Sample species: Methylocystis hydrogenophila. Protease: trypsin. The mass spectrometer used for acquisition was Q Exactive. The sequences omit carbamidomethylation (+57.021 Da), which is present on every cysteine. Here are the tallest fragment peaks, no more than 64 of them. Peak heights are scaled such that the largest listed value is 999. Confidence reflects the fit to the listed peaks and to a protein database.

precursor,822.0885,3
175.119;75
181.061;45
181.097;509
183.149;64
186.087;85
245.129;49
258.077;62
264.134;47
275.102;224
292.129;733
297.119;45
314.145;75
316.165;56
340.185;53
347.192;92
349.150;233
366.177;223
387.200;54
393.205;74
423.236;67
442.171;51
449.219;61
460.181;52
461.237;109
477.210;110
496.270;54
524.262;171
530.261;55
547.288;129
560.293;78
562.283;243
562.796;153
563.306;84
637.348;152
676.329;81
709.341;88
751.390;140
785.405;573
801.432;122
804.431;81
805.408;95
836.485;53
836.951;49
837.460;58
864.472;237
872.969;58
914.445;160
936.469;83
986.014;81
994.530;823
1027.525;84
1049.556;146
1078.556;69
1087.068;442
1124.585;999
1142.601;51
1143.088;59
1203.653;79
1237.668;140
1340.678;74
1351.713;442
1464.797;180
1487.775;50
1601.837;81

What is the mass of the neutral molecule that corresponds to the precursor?
By the relation M = (m/z − 1.00728) × 3, M is 2463.244 Da.

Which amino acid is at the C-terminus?
It is arginine (R).

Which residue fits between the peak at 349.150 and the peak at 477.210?
A gap of 128.060 fits glutamine (Q), residue mass 128.059.

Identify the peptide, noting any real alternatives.
YQGQPFAAHINLPIEPQHFTR
Posterior probability: 0.99
Competing matches: nothing close

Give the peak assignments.
y1+ +R 175.119; y3+ +FT 423.236; y4+ +H 560.293; y6+ +PQ 785.405; y6++ 393.205; y7+ +E 914.445; y8+ +I 1027.525; y9+ +P 1124.585; y9++ 562.796; y10+ +L 1237.668; y11+ +N 1351.713; y12+ +I 1464.797; y13++ +H 801.432; y14++ +A 836.951; y17++ +PFA 994.530; y19++ +GQ 1087.068; b2+ +YQ 292.129; b3+ +G 349.150; b4+ +Q 477.210; b12+ 1340.678; y7-NH3++ 449.219; y17-NH3++ 986.014; y18-H2O++ 1049.556; y19-NH3++ 1078.556; b2-NH3+ 275.102; b4-NH3+ 460.181; a2+ 264.134; int(QG) 186.087; int(PF) 245.129; int(QGQ) 314.145; int(PFA) 316.165; int(PIE) 340.185; int(PFAA) 387.200; int(PFAAH) 524.262; int(PFAAHI) 637.348; y14++ M+1 837.460

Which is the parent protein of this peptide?
Group III truncated hemoglobin (EHO51_16520, A0A3G8M894, Methylocystis rosea), residues 69 to 89 (not unique: other genes encoding it, 1).